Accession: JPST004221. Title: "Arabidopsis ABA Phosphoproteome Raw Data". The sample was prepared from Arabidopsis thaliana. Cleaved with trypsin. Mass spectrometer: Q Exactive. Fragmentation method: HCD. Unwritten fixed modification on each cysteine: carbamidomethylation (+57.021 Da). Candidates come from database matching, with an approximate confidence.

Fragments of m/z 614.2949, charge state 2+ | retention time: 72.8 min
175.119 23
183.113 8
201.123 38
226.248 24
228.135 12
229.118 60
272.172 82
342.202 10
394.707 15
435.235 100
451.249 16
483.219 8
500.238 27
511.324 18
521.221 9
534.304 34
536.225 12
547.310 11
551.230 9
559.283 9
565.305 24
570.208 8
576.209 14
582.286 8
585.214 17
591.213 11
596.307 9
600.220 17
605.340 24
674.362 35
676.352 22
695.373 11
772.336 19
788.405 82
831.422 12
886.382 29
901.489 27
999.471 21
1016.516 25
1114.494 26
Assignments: 175.119 -> y1; 201.123 -> a2; 228.135 -> internal IN; 229.118 -> b2; 272.172 -> y2; 342.202 -> b3; 394.707 -> y7-H3PO4++; 435.235 -> y3; 451.249 -> y8-H3PO4++; 500.238 -> y8++; 534.304 -> y4; 565.305 -> precursor-H3PO4++; 596.307 -> b6-H3PO4; 605.340 -> y5; 674.362 -> y6-H3PO4; 695.373 -> b7-H3PO4; 772.336 -> y6; 788.405 -> y7-H3PO4; 886.382 -> y7; 901.489 -> y8-H3PO4; 999.471 -> y8; 1016.516 -> y9-H3PO4; 1114.494 -> y9
Best candidate: IDINS[Phospho]AVYPR 99%
Modified residues: phosphorylation on S5
Molecular formula: C51H83N14O19P
Monoisotopic mass: 1226.5697 Da
Precursor mass error: +4.6 ppm
Share of listed intensity explained: 78%
Backbone bonds with an ion: 9 of 9
Stretches of unproven order: none